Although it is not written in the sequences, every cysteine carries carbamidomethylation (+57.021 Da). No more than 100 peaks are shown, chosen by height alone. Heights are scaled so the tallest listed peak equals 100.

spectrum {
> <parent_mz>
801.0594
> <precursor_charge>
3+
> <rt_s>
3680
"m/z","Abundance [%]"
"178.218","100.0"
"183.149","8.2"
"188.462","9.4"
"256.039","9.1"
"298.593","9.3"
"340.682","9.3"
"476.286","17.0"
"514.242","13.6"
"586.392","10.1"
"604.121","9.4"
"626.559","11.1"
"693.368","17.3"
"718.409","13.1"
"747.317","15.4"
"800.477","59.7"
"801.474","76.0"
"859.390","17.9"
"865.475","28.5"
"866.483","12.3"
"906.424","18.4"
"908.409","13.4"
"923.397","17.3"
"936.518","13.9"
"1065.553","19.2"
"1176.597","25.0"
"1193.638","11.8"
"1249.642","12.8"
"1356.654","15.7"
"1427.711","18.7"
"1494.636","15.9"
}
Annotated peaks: 865.48: y6 | 1176.60: y9-NH3 | 1065.55: y8 | 1427.71: y11 | 476.29: y3 | 1356.65: y10 | 936.52: y7 | 718.41: y5 | 866.48: y6 isotope | 1193.64: y9
Top hit: QTTVSNSQQAYQEAFEISK[GG]K
Confidence: probable
Elemental formula: C102H161N29O38
Monoisotopic mass: 2400.1557 Da
Mass error: +0.3 ppm
Bonds covered: 8 of 19
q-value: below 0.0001
Protein's organism: Homo sapiens
Neutral mass: 2400.156 Da
Order not shown by the fragments: Q1-Q9, E16-I17, S18-K20

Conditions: Derived from Homo sapiens. The sample: strain: HEK293T; material: cells; genotype: mysterin RING finger and ATPase mutant (H4014N/K2426A/K2775A) overexpression; extract: K-ε-GG ubiquitin remnant peptide enrichment. Protein digestion was performed with trypsin. The fragmentation method was HCD, and the measurements were made on Orbitrap Fusion Lumos.